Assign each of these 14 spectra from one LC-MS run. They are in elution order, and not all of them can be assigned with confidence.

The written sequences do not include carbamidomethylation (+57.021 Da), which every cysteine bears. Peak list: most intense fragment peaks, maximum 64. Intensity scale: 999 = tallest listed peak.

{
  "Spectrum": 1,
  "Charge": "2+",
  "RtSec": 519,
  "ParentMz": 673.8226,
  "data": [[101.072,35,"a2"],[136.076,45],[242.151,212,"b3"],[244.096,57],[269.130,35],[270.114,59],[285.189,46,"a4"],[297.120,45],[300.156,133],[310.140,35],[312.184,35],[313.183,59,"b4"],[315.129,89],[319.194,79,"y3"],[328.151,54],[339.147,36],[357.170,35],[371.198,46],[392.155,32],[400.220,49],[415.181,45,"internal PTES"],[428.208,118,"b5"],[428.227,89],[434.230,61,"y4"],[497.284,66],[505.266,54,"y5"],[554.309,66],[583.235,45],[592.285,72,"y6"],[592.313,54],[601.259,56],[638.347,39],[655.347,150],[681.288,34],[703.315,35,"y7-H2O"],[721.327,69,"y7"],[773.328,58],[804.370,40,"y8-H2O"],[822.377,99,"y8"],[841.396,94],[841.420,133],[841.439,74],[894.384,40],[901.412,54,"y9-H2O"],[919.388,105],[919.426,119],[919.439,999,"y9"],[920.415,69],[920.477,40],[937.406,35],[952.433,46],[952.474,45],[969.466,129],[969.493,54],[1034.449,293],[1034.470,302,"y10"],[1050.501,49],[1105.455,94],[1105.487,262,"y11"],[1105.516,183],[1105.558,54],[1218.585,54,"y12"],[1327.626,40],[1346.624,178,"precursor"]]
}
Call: GAIADPTESADTAK
Certainty: 99%

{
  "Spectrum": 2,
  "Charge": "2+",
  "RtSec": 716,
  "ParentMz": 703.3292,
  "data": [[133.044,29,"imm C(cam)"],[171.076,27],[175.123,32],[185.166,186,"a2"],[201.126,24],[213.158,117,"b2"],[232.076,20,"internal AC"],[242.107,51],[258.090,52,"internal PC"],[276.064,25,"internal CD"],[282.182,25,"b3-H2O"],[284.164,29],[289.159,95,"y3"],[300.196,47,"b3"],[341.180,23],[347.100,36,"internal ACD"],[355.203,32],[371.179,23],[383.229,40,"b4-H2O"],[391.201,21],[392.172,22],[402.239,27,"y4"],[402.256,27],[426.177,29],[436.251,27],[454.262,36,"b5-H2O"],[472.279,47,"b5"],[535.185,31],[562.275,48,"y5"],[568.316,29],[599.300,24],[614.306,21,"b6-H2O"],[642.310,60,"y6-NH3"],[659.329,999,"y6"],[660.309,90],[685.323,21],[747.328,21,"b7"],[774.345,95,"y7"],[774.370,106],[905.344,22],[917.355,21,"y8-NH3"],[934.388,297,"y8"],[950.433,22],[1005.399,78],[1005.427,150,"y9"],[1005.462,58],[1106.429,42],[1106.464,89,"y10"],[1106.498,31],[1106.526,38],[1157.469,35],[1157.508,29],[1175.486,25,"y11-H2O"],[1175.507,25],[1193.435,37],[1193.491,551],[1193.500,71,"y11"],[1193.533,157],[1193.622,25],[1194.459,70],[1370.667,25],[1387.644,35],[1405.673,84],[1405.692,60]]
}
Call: VISTACDPCLGGR
Certainty: 99%

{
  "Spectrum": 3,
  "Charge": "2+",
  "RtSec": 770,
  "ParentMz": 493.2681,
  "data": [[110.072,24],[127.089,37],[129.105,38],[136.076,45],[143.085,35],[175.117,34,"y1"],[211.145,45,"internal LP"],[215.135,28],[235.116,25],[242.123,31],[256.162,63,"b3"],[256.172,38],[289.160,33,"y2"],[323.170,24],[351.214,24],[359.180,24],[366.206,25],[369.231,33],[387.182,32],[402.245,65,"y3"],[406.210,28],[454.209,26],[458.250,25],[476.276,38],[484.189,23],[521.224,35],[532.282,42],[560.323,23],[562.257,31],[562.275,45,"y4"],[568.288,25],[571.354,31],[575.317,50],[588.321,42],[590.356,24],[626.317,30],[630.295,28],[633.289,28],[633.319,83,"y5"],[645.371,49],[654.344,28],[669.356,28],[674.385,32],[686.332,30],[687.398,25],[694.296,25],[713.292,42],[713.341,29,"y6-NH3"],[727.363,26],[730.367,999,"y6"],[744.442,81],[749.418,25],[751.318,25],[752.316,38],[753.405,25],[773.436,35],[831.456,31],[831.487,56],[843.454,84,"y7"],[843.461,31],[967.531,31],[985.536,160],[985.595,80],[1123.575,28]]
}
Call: AALPACLNR
Certainty: 90%

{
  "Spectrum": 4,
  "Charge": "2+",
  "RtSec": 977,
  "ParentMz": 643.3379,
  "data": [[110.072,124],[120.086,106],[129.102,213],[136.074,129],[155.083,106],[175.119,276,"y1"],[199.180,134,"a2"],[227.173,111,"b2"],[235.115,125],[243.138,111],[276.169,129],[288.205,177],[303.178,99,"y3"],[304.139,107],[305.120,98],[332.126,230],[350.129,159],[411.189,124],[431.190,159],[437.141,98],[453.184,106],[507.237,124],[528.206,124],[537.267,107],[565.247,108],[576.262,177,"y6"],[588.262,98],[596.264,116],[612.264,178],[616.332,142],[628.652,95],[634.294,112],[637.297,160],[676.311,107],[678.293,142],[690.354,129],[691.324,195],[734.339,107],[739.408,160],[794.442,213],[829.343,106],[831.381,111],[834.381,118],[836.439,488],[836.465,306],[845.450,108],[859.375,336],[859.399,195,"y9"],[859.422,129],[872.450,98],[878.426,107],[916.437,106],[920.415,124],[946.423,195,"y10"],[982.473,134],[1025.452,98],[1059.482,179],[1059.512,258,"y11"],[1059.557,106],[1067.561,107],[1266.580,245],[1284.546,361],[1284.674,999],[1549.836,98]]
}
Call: LIISPADASDAGR
Certainty: 75%

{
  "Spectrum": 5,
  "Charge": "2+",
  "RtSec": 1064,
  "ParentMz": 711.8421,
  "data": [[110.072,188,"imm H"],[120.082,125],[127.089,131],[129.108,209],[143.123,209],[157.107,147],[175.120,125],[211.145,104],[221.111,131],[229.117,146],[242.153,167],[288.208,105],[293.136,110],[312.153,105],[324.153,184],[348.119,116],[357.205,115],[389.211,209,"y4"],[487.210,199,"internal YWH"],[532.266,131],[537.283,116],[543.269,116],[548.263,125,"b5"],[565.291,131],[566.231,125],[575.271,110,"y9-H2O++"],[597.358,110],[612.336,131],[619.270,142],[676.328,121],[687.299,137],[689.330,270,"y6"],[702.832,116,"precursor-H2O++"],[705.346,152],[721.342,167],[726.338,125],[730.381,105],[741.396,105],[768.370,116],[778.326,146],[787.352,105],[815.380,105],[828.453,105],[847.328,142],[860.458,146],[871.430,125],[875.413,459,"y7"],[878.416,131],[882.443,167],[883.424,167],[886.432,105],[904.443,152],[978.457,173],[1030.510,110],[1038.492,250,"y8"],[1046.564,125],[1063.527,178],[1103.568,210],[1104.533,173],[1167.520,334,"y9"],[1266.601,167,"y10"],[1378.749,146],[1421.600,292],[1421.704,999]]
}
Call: GVVEYWHYGGQK
Certainty: 80%

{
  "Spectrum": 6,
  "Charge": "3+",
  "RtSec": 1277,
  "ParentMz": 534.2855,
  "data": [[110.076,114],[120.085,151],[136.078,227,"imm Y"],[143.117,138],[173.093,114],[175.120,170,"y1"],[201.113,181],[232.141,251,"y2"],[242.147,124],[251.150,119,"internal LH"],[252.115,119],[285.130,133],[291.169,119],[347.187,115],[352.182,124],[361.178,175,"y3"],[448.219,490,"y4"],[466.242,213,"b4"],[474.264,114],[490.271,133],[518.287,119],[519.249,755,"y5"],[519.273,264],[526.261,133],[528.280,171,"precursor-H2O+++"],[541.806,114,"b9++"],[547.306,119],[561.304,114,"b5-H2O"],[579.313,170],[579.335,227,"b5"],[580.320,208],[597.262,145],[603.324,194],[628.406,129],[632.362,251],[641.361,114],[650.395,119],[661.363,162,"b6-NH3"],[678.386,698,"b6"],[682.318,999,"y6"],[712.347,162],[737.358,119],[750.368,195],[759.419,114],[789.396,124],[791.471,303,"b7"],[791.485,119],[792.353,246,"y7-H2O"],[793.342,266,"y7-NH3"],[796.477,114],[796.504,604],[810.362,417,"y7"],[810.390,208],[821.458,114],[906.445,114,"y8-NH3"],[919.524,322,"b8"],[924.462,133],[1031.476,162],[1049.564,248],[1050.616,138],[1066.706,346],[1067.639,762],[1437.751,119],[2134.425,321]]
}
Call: TLHNLVIQYASEGR
Certainty: 99%

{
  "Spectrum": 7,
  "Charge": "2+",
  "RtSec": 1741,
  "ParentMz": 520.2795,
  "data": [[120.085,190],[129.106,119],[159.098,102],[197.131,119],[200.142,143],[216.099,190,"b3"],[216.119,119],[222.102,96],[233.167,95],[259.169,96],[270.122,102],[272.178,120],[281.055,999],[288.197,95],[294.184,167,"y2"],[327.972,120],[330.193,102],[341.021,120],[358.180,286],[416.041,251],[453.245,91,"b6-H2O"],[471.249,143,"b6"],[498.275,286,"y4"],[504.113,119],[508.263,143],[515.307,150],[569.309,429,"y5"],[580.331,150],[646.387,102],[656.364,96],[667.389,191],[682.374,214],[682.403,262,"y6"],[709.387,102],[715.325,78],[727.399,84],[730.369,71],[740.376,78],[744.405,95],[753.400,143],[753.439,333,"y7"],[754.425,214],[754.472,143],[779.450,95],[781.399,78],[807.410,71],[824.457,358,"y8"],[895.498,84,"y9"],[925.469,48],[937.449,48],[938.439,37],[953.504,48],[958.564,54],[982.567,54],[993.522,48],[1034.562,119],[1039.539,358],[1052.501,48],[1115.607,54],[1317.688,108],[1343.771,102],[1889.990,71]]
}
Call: SGAAAIAGFFK
Certainty: 99%

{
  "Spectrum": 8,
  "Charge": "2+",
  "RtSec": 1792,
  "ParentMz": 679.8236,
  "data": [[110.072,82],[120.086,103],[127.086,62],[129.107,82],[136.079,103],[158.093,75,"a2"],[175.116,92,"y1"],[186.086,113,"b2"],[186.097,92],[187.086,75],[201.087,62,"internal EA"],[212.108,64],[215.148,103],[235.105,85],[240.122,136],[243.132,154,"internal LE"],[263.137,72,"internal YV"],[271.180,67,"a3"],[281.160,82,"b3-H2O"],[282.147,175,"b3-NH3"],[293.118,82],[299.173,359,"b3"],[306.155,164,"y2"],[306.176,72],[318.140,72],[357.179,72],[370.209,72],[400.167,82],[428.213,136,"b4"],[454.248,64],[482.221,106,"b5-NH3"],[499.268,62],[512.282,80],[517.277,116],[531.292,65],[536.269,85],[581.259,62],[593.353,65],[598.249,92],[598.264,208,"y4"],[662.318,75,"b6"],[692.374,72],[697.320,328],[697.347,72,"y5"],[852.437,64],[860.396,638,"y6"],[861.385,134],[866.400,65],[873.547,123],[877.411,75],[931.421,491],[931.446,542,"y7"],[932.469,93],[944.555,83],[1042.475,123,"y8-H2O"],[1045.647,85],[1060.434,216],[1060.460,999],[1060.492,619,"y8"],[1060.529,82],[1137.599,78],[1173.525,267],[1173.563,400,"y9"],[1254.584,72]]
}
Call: NALEAYVYEMR
Certainty: 99%

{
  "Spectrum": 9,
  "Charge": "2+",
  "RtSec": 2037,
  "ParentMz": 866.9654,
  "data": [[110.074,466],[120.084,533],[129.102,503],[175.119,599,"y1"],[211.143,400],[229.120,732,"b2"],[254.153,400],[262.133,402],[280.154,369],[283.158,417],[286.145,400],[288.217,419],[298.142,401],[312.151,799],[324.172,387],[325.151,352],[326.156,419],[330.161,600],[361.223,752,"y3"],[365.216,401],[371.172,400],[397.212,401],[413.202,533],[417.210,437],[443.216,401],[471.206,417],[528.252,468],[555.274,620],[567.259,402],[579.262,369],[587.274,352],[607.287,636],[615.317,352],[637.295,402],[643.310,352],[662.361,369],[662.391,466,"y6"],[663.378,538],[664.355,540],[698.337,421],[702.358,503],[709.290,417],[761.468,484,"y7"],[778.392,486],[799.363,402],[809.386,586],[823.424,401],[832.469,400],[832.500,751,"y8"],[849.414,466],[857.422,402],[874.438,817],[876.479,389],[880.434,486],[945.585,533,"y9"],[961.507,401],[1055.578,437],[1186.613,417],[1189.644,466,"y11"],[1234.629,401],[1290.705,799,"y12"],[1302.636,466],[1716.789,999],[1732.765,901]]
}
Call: IDTLTEDLAVTSIVSR
Certainty: 99%

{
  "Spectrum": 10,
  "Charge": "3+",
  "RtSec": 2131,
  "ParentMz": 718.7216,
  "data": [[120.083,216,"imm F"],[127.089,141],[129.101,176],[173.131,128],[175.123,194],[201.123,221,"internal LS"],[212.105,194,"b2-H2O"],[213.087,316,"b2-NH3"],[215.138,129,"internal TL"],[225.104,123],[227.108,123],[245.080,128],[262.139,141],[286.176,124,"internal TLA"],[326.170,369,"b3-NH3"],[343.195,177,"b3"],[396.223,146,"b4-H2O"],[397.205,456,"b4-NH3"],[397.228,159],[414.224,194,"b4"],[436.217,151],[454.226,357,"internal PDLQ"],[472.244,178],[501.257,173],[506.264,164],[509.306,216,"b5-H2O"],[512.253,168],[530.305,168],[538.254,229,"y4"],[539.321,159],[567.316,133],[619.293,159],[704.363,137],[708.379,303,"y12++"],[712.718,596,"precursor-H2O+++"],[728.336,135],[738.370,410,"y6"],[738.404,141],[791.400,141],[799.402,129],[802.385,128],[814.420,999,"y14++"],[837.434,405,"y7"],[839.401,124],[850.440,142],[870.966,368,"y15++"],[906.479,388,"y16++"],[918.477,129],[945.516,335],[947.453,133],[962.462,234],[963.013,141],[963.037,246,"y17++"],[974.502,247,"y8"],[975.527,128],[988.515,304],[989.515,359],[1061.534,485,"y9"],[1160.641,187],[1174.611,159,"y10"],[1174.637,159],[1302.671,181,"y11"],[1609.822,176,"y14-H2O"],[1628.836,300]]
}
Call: QTLALPDLQLSHVTVFTDR
Certainty: 99%

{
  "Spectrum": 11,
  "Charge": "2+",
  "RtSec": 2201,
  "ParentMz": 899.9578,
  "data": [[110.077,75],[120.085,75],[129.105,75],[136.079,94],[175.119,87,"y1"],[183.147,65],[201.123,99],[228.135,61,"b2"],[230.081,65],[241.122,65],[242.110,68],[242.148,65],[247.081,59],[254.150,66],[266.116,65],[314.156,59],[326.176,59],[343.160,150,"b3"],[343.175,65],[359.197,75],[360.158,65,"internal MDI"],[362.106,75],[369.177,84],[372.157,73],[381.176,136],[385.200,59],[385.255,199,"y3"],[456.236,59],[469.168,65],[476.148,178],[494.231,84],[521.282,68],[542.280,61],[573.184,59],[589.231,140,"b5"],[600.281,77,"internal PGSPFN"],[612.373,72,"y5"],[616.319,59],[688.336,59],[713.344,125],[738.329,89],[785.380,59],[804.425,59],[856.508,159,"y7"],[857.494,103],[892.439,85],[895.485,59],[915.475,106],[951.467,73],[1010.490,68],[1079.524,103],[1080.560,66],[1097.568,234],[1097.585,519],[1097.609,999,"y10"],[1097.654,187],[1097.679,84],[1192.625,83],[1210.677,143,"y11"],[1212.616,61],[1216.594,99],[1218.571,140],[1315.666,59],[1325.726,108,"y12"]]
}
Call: LNDMDIPGSPFNIPIR
Certainty: 99%

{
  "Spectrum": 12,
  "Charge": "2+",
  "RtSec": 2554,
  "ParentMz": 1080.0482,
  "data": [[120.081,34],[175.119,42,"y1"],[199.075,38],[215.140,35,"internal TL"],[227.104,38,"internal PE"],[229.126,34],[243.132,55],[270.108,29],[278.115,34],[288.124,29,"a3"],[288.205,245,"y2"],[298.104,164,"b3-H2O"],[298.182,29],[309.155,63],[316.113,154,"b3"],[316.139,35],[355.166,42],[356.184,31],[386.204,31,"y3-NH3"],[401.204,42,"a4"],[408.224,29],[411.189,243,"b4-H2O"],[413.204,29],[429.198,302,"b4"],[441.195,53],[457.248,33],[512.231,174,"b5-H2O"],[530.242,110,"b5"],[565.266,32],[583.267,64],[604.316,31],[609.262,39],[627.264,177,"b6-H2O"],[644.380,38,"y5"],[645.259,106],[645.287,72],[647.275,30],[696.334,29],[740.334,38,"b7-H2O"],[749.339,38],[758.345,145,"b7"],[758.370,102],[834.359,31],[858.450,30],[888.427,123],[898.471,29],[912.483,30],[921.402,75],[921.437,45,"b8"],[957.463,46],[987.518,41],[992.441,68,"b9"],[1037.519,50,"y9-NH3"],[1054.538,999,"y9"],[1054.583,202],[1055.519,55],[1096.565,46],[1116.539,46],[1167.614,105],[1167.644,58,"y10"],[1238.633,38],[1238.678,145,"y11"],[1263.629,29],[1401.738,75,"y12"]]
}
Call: (ac)-GDTLTDLYAIPSPEQLDIR
Certainty: 99%

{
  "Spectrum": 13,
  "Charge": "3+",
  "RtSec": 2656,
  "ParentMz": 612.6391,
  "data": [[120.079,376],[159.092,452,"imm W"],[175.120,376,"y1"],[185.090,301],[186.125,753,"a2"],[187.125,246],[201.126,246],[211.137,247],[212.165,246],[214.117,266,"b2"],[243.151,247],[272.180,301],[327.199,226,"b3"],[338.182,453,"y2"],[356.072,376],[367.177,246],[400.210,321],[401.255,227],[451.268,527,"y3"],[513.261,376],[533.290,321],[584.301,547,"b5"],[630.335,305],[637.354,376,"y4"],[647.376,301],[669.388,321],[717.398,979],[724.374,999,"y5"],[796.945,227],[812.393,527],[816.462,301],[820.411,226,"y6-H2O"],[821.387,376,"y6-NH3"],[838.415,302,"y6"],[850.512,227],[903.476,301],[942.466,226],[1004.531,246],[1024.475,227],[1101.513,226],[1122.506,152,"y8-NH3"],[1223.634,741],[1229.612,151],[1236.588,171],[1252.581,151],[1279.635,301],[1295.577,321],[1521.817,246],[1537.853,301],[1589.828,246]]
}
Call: NVLQEIDWNSWLYR
Certainty: 99%

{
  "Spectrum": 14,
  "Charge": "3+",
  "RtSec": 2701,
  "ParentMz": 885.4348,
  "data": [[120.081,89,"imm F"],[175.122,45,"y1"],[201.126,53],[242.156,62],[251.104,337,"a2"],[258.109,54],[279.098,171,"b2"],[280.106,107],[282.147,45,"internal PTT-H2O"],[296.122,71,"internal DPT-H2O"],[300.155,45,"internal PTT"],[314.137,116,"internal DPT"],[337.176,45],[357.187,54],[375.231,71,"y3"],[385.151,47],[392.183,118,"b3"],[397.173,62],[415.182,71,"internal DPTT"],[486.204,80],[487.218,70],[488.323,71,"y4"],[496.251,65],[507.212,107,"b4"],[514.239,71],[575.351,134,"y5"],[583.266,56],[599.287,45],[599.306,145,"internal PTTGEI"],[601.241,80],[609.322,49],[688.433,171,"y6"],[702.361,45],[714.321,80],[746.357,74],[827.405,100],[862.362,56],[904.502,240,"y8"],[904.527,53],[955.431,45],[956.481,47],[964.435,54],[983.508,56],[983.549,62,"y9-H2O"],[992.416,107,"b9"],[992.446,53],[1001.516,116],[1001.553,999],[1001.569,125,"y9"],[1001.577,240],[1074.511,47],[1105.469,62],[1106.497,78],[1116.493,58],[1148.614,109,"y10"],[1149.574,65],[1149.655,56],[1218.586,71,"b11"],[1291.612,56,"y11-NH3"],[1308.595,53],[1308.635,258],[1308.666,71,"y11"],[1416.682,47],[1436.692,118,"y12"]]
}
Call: DYIDPTTGEILQCFPSELSLLSR
Certainty: 99%

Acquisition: Sample: Taenia hydatigena. Proteins were proteolysed with trypsin. Mass spectrometer: TripleTOF 5600.